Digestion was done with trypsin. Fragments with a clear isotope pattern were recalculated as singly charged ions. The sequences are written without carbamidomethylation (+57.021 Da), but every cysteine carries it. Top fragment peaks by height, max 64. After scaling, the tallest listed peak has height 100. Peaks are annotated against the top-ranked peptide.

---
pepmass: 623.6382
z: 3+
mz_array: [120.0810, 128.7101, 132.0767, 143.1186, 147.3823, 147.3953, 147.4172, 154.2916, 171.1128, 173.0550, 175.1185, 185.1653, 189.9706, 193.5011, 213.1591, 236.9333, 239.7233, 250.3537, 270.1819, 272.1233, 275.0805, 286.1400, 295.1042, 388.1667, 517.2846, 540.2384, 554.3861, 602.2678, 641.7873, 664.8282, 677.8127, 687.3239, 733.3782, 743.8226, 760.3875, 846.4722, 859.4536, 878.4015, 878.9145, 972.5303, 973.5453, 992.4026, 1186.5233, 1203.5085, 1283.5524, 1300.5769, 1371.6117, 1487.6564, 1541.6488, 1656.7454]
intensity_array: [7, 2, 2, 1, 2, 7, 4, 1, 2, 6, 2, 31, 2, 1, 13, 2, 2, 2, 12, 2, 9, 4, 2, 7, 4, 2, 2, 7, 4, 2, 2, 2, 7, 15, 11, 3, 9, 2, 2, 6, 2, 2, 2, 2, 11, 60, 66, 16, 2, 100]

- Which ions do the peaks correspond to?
  175.1185 y_1, 517.2846 y_4, 1203.5085 y_10, 602.2678 y_10++, 1300.5769 y_11, 1371.6117 y_12, 743.8226 y_13++, 1656.7454 y_15, 878.4015 y_16++, 213.1591 b_2, 270.1819 b_3, 1283.5524 y_11-NH3, 641.7873 y_11-H2O++, 846.4722 b_9-H2O, 185.1653 a_2, 143.1186 internal GL-CO, 171.1128 internal GL, 286.1400 internal GLD

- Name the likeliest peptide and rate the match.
  LVGLDAPPTEDEDERGR
Match confidence: secure, 99%
Alternative assignments: none found

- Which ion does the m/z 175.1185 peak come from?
  The m/z 175.1185 peak is y_1, meaning the last residue (R), charge 1+.